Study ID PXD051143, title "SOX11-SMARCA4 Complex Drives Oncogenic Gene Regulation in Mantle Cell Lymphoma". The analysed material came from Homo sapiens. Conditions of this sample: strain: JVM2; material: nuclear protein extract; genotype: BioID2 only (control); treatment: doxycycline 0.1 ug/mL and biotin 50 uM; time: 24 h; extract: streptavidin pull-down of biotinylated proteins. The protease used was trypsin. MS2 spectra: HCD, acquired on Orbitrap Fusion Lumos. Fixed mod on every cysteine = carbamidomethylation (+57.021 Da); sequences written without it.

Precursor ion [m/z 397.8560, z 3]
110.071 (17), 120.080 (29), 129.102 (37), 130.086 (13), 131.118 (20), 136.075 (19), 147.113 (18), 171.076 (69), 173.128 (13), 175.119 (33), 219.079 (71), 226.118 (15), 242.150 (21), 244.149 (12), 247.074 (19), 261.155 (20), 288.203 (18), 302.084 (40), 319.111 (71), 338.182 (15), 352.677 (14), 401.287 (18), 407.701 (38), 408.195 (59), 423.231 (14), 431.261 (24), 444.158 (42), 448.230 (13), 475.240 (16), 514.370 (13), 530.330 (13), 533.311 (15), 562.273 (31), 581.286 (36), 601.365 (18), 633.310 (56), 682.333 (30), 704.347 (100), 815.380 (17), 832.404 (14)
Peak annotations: 110.071: H immonium, 136.075: Y immonium, 175.119: y1, 219.079: a2, 242.150: internal LQ, 247.074: b2, 338.182: y2, 352.677: y6 2+, 407.701: y7-H2O 2+, 408.195: y7-NH3 2+, 475.240: y3, 562.273: y4, 633.310: y5, 704.347: y6, 815.380: y7-NH3, 832.404: y7
Leading candidate: DMLQAASHYR
Confidence in the match: almost certain
Molecular formula: C50H78N16O16S | Monoisotopic mass: 1190.5502 Da | Matched intensity: 47% | Species: Homo sapiens | Observed mass: 1190.546 Da | Residues whose order the peaks leave open: D1-M2